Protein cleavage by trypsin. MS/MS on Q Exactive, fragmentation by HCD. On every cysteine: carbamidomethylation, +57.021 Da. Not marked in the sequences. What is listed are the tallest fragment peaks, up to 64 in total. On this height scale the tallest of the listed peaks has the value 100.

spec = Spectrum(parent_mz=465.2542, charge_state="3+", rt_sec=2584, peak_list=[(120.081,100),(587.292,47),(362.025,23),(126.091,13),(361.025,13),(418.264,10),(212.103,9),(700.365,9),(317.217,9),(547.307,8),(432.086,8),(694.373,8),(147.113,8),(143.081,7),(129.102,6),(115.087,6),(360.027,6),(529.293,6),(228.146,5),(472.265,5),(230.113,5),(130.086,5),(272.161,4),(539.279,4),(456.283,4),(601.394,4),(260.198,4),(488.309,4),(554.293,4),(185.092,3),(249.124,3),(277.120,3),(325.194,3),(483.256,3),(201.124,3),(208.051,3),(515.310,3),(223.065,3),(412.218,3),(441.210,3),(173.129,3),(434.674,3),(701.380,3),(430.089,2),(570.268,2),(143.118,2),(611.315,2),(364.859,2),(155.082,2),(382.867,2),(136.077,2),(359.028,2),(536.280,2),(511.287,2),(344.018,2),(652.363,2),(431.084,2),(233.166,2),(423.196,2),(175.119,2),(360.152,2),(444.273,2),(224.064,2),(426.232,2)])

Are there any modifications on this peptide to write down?
Yes, the following: acetylation on K10.

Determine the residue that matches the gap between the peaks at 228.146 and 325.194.
Peak-to-peak difference 97.048; matches proline (P), residue mass 97.053.

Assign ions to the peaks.
120.081: imm(F), 587.292: b(5), 126.091: imm(K(ac)-NH3), 418.264: y(3), 317.217: y(2), 547.307: y(4), 694.373: y(5), 147.113: y(1), 129.102: y(1)-H2O, 529.293: y(4)-H2O, 228.146: b(2), 472.265: b(4), 130.086: y(1)-NH3, 272.161: internal TK[Acetyl], 249.124: internal FE-CO, 277.120: internal FE, 325.194: b(3), 201.124: y(3)-NH3²⁺, 570.268: b(5)-NH3, 143.118: imm(K(ac)), 360.152: internal PFD, 444.273: a(4)

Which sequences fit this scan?
RAPFDLFETK[Acetyl]K
Estimated confidence: 90%

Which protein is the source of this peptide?
Histidine kinase/HSP90-like ATPase domain-containing protein (BJF96_g10073, A0AA44W839), residues 320 to 330; number of other genes with the same peptide: 1.

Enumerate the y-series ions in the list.
y1, y2, y3, y4 and y5.

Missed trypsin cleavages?
1 found, after R1.

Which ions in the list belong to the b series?
b2, b3, b4 and b5.